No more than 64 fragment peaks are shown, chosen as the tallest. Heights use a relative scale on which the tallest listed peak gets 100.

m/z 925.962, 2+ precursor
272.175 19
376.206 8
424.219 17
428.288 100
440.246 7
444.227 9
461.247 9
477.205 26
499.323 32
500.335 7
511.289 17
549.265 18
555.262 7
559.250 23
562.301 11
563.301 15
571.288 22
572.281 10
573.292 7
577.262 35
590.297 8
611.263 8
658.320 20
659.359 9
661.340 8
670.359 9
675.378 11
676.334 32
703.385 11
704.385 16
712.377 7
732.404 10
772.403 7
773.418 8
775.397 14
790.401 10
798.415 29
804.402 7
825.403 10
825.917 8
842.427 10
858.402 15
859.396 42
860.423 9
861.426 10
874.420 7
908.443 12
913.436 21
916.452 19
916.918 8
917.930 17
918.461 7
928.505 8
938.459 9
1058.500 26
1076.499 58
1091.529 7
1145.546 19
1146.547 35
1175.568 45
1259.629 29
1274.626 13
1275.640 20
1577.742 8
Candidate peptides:
- VDGTGFVVYDGAVFYNK [99%]
Mods: none
Theoretical neutral mass: 1849.8887 Da
Bond coverage: 9 of 16
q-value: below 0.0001
Organism: Homo sapiens
Precursor neutral mass: 1849.909 Da
Residues the ladder does not order: V1-G3, T4-F6, G11-A12, Y15-K17
Matched peaks: 424.219 = y3, 571.288 = y4, 670.359 = y5, 798.415 = y7, 913.436 = y8, 1076.499 = y9, 1175.568 = y10, 1274.626 = y11, 790.401 = y14 2+, 577.262 = b6, 676.334 = b7, 775.397 = b8, 938.459 = b9, 1058.500 = y9-H2O, 559.250 = b6-H2O, 658.320 = b7-H2O, 549.265 = a6, 1275.640 = y11 M+1

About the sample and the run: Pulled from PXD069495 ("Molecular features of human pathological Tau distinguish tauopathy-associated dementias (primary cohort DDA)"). The sample was prepared from Homo sapiens. Recorded for this sample: material: cerebral cortex; clinical group: chronic traumatic encephalopathy; extract: sarkosyl-insoluble fraction. Proteins were proteolysed with trypsin. Source instrument: timsTOF Pro.